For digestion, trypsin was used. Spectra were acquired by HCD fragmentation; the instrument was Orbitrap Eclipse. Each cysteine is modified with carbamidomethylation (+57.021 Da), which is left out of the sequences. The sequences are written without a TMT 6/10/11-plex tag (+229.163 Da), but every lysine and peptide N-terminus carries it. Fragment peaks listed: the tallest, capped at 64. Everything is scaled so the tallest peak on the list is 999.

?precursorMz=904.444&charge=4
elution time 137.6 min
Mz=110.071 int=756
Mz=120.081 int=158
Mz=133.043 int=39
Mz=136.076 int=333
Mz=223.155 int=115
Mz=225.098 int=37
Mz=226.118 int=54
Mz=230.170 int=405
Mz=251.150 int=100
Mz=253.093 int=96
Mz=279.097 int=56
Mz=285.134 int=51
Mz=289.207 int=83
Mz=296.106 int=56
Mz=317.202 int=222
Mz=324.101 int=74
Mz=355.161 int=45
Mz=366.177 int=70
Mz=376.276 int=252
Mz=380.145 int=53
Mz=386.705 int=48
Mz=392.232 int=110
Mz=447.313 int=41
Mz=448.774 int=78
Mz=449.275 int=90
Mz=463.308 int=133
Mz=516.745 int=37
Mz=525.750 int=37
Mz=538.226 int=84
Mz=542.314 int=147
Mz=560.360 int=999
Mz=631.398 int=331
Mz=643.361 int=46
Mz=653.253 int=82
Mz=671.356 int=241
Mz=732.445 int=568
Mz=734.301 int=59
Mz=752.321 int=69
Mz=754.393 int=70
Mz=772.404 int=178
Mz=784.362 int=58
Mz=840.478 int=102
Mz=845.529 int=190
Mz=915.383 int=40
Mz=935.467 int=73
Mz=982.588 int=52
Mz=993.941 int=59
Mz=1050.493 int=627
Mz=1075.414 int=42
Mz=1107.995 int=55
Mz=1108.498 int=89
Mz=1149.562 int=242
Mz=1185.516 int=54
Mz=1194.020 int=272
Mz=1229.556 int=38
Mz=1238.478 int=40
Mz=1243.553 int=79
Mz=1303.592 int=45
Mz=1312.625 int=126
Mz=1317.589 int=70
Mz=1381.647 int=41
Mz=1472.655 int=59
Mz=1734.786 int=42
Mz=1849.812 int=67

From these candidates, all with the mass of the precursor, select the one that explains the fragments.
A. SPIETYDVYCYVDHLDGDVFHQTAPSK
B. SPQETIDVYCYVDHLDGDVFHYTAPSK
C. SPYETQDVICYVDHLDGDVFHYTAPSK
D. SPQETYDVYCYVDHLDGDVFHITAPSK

D, sequence SPQETYDVYCYVDHLDGDVFHITAPSK. Matched ions (b and y): 6 for A, 9 for B, 9 for C and 22 for D.

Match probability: 99%
Fragment assignments:
110.071 imm(H)
120.081 imm(F)
133.043 imm(C(cam))
136.076 imm(Y)
223.155 y2-H2O²⁺
225.098 int(DH-CO)
226.118 int(PQ)
230.170 intact tag
251.150 int(HL)
253.093 int(DH)
279.097 int(YD)
285.134 int(FH)
289.207 a1
296.106 int(YC-CO)
317.202 b1
324.101 int(YC)
355.161 int(PQE)
366.177 int(DHL)
376.276 y1
380.145 int(TYD)
463.308 y2
542.314 b3
560.360 y3
631.398 y4
643.361 a4
671.356 b4
732.445 y5
734.301 int(PQETYD)
754.393 b5-H2O
772.404 b5
845.529 y6
935.467 b6
982.588 y7
993.941 b14²⁺
1050.493 b7
1107.995 b16²⁺
1108.498 b16²⁺+i
1149.562 b8
1185.516 b18-NH3²⁺
1194.020 b18²⁺
1243.553 b19²⁺
1312.625 b9
1472.655 b10
1734.786 b12
1849.812 b13